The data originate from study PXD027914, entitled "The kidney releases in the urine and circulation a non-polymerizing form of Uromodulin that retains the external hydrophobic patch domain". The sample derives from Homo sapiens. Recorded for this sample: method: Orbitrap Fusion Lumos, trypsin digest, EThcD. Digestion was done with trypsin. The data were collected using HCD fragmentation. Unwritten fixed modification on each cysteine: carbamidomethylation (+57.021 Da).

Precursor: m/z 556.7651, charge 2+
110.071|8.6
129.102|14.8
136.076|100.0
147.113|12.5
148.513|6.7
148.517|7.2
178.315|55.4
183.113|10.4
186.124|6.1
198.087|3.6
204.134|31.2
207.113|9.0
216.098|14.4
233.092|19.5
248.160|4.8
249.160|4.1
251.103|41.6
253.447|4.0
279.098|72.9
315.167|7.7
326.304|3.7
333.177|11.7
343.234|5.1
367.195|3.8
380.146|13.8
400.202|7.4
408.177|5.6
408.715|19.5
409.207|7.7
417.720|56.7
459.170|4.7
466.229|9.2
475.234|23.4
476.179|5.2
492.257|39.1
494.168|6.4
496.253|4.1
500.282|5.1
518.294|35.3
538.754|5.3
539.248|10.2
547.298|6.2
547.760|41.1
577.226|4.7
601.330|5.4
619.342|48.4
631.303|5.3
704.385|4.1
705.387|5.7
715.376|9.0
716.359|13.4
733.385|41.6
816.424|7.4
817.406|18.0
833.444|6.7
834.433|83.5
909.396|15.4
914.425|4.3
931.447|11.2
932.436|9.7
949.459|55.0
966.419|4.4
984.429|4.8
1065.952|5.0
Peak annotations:
147.11 y1 +K
204.13 y2 +G
333.18 y3 +E
518.29 y5 +GK
619.34 y6 +T
733.39 y7 +N
367.20 y7^2
834.43 y8 +T
417.72 y8^2
949.46 y9 +D
475.23 y9^2
279.10 b2 +YD
380.15 b3 +T
909.40 b8
966.42 b9 +G
129.10 y1-18
186.12 y2-18
315.17 y3-18
500.28 y5-18
601.33 y6-18
715.38 y7-18
716.36 y7-17
816.42 y8-18
817.41 y8-17
408.72 y8-18^2
409.21 y8-17^2
931.45 y9-18
932.44 y9-17
466.23 y9-18^2
476.18 b4-18
577.23 b5-18
251.10 a2
547.76 p-18^2
198.09 int. TN-18
216.10 int. TN
136.08 imm. Y
Peptide call: YDTNTGKEGK [almost certain]
Modifications: none
Formula: C46H73N13O19
Intensity explained: 77%
Bond coverage: 8 of 9
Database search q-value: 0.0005
Protein match: Olfactomedin-4 (OLFM4, Q6UX06)
Organism: Homo sapiens
Precursor neutral mass: 1111.516 Da